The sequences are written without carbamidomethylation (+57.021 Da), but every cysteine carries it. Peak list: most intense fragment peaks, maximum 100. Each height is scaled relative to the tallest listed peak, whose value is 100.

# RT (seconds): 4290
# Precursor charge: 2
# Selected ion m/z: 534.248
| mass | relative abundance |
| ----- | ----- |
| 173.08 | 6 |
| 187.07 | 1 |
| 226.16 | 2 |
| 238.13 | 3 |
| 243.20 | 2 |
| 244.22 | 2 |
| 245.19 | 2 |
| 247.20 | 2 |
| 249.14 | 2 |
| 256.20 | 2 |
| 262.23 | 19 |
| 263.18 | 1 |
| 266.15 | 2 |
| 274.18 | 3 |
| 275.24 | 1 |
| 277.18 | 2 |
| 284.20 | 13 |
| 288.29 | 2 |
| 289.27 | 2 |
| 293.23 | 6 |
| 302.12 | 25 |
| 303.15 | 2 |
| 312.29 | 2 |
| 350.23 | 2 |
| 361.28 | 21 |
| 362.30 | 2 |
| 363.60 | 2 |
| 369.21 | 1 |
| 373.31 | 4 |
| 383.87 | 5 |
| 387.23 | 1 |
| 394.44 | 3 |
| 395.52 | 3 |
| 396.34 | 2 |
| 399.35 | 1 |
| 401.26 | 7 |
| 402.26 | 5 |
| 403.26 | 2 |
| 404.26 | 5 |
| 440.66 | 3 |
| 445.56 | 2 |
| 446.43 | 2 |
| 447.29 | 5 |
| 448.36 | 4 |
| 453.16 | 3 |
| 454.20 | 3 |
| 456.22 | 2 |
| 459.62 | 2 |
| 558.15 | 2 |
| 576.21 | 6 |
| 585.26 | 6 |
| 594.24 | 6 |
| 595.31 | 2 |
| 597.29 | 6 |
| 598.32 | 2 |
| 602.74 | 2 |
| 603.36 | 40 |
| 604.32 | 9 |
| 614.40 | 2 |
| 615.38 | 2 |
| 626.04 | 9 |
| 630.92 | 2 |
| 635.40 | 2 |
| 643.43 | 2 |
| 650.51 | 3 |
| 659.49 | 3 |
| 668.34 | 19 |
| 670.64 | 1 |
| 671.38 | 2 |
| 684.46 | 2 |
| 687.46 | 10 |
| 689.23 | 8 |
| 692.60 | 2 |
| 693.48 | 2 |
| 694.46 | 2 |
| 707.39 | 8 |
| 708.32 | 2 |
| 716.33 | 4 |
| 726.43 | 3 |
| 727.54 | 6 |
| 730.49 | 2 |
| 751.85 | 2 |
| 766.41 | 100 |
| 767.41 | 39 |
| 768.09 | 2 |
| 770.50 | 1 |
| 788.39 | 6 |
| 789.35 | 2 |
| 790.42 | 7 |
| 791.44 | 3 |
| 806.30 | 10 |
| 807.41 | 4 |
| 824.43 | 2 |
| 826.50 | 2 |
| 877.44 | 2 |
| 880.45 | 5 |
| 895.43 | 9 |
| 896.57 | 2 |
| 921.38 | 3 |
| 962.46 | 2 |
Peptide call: DGEYEIVDK (very strong, 99%)
Modifications: none; Calculated monoisotopic mass: 1066.4819 Da; Share of listed intensity explained: 62%; Cleavages seen: 7 of 8; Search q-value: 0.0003; From protein: DNA-directed RNA polymerase subunit beta (rpoB, Q6MJ09); Organism: Bdellovibrio bacteriovorus
Identified fragments: 173.08 (b2+); 245.19 (y2-NH3+); 262.23 (y2+); 274.18 (a3+); 284.20 (b3-H2O+); 302.12 (b3+); 361.28 (y3+); 362.30 (y3+ M+1); 456.22 (y4-H2O+); 576.21 (b5-H2O+); 585.26 (y5-H2O+); 594.24 (b5+); 595.31 (b5+ M+1); 603.36 (y5+); 604.32 (y5+ M+1); 689.23 (b6-H2O+); 707.39 (b6+); 708.32 (b6+ M+1); 766.41 (y6+); 767.41 (y6+ M+1); 788.39 (b7-H2O+); 789.35 (b7-H2O+ M+1); 806.30 (b7+); 807.41 (b7+ M+1); 895.43 (y7+); 896.57 (y7+ M+1); 921.38 (b8+)

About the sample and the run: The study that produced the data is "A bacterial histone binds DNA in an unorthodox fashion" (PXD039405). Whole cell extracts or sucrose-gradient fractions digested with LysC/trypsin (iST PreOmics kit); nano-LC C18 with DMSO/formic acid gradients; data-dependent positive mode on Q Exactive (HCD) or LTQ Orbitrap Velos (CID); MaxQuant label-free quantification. Sample details: organism: Bdellovibrio bacteriovorus; material: cells; extract: sucrose gradient top fraction (soluble cytosolic proteins); method: LTQ Orbitrap Velos, CID, 120 min stepped gradient. Enzymatic digestion was performed using trypsin. Acquired with CID fragmentation. Low-resolution MS/MS; allow 0.5 m/z on fragment masses.